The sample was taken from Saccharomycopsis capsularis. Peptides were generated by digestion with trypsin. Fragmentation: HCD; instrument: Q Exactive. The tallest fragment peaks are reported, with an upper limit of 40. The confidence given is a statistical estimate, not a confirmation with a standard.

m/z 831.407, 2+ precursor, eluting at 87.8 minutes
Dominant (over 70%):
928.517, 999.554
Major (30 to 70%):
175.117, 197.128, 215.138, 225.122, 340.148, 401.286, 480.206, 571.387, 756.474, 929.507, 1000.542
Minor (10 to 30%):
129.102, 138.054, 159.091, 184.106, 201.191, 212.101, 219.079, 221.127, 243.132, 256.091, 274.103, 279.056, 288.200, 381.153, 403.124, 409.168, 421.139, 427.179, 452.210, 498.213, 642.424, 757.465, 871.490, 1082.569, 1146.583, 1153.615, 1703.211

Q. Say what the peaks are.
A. y1 at 175.12, a2 at 215.14, internal-AM[Oxidation] at 219.08, b2-H2O at 225.12, b2 at 243.13, internal-DSA-H2O at 256.09, internal-DSA at 274.10, y2 at 288.20, b3-H2O at 340.15, y3 at 401.29, internal-DSAM[Oxidation] at 421.14, b4-H2O at 427.18, b5-H2O at 498.21, y5 at 571.39, y6 at 642.42, y7 at 756.47, y8 at 871.49, y9 at 928.52, y10 at 999.55, y11 at 1146.58, y12-CH4SO at 1153.62

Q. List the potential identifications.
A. ELDSAM[Oxidation]AGDNAGILLR
Confidence: high, 99%

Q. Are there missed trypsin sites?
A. None present.

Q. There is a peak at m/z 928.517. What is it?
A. The ion y9 gives the peak at m/z 928.517; it corresponds to the last 9 residues (GDNAGILLR), charge 1+.

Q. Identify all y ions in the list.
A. y1, y2, y3, y5, y6, y7, y8, y9, y10 and y11.

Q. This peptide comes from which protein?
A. Elongation factor Tu (DASC09_044980, A0AAV5QQH5, Saccharomycopsis crataegensis), residues 299 to 314.